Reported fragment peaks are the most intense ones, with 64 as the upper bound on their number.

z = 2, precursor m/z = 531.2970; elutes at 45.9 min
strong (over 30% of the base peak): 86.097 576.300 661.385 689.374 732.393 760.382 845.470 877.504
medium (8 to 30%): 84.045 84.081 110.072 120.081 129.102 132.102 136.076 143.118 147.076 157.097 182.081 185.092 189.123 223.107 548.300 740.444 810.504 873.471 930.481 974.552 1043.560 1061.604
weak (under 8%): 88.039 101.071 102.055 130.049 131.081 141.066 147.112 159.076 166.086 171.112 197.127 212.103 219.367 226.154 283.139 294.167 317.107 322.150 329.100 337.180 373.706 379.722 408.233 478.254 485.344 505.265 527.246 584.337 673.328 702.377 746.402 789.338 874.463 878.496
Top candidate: SPHRPNAIGL
Match probability: 99%
Precursor error: +1.6 ppm
Backbone bonds with an ion: 7 of 9
From protein: tRNA (adenine(37)-N6)-methyltransferase (TRMO, Q9BU70)
Residues: 118-127
Measured neutral mass: 1060.579 Da
Stretches of unproven order: P5-A7
What each peak is: 760.38 -> b7+ | 86.10 -> imm. L/I | 877.50 -> y8+ | 732.39 -> a7+ | 845.47 -> a8+ | 189.12 -> y2+ | 873.47 -> b8+ | 930.48 -> b9+ | 132.10 -> y1+ | 110.07 -> imm. H | 740.44 -> y7+ | 185.09 -> b2+ | 157.10 -> a2+ | 974.55 -> y9+ | 171.11 -> y2-H2O+ | 478.25 -> b4+ | 294.17 -> int HR | 283.14 -> int PNA | 584.34 -> y6+ | 322.15 -> b3+ | 505.27 -> int HRPN | 212.10 -> int PN

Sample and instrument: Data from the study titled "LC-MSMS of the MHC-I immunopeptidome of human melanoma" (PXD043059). The sample derives from Homo sapiens. Prep note: protease digestion skipped. These spectra were measured on orbitrap.